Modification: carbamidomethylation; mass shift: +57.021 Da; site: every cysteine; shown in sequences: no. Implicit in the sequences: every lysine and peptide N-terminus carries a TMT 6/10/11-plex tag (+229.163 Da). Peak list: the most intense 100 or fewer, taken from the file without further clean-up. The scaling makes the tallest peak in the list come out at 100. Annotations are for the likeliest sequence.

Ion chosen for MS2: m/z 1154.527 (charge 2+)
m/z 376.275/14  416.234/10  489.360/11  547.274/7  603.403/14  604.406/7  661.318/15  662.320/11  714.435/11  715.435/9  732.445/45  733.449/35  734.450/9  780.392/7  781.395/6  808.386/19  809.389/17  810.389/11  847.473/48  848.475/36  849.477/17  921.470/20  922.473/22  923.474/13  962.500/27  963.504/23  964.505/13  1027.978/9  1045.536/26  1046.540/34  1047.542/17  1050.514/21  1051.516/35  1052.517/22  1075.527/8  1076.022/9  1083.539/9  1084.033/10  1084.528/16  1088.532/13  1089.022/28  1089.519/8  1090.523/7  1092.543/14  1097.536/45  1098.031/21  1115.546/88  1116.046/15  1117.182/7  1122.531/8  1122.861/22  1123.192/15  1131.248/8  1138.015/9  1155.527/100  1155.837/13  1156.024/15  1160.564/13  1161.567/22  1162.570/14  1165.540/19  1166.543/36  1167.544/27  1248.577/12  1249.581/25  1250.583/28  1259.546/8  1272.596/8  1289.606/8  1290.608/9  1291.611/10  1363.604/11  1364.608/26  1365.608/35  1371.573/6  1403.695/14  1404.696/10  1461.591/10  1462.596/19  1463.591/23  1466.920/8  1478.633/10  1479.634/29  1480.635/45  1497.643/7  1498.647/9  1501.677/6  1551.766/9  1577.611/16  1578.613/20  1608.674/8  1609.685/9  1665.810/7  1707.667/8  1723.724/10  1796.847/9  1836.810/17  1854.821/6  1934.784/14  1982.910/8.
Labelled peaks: 376.275 is y1, 489.360 is y2, 603.403 is y3, 732.445 is y4, 847.473 is y5, 962.500 is y6, 416.234 is b2, 547.274 is b3, 661.318 is b4, 808.386 is b5, 921.470 is b6, 1050.514 is b7, 1165.540 is b8, 1461.591 is b10, 714.435 is y4-H2O, 1045.536 is y7-H3PO4, 1160.564 is y8-H3PO4, 1289.606 is y9-H3PO4, 1248.577 is b9-H3PO4, 1363.604 is b10-H3PO4, 1478.633 is b11-H3PO4, 780.392 is a5, 604.406 is y3 iso1, 662.320 is b4 iso1, 715.435 is y4-H2O iso1, 733.449 is y4 iso1, 734.450 is y4 iso2, 781.395 is a5 iso1, 809.389 is b5 iso1, 810.389 is b5 iso2, 848.475 is y5 iso1, 849.477 is y5 iso2, 922.473 is b6 iso1, 923.474 is b6 iso2, 963.504 is y6 iso1, 964.505 is y6 iso2, 1290.608 is y9-H3PO4 iso1, 1291.611 is y9-H3PO4 iso2
Best match: GEMNFLEDT[Phospho]DDENLK
Probability: 99%
Competing matches: -
Modifications: phosphorylation on T9; Theoretical neutral mass: 2307.0384 Da; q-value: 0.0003; Order taken from the database: G1-E2

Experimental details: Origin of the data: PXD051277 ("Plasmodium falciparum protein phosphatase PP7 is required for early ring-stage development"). The sample is from Plasmodium falciparum 3D7. Sample conditions: strain: 3D7 DiCre PP7-HA:loxP; material: schizonts (saponin-lysed parasite pellet); medium: RPMI 1640 with Albumax II in human erythrocytes; extract: SMOAC phosphopeptide enrichment, basic reversed-phase fractionation; tmt channels: vehicle (DMSO) vs rapamycin-induced PP7 disruption, 5 each; fraction: fraction 4. Enzyme: trypsin. Spectra were recorded on Orbitrap Eclipse using CID fragmentation.